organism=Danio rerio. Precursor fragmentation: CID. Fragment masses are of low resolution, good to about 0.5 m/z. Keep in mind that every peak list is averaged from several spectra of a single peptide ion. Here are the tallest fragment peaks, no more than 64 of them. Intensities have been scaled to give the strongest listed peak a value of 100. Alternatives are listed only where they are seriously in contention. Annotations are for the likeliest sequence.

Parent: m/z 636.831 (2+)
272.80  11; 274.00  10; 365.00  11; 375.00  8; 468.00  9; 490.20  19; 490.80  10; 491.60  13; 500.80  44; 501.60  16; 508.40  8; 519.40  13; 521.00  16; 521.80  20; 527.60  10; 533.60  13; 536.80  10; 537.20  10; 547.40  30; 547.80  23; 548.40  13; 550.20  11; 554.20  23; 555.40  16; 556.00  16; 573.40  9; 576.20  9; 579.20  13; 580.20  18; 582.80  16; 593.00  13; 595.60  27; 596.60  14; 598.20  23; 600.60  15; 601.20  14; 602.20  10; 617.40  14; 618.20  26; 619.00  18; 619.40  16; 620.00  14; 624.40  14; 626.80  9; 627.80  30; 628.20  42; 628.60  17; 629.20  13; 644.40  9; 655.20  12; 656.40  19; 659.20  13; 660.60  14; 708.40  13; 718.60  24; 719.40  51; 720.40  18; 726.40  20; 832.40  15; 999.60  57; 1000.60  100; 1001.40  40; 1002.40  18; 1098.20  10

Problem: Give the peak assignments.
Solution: 1000.60 [y10], 999.60 [b11], 719.40 [y7], 500.80 [y10²⁺], 628.20 [p-H2O²⁺], 1001.40 [y10 13C], 547.40 [y5], 618.20 [y6], 554.20 [b6], 726.40 [b8], 490.20 [y4], 720.40 [y7 13C], 832.40 [y8], 708.40 [b8-H2O], 655.20 [b7], 537.20 [b6-NH3]

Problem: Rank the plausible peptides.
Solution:
1. SGQPALTAGDTVR	very strong, 99%

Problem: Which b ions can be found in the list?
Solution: b6, b7, b8 and b11.

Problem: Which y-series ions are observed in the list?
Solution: y4, y5, y6, y7, y8 and y10.

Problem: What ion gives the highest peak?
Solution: m/z 1000.60 is y10: the last 10 residues (PALTAGDTVR), charge 1+.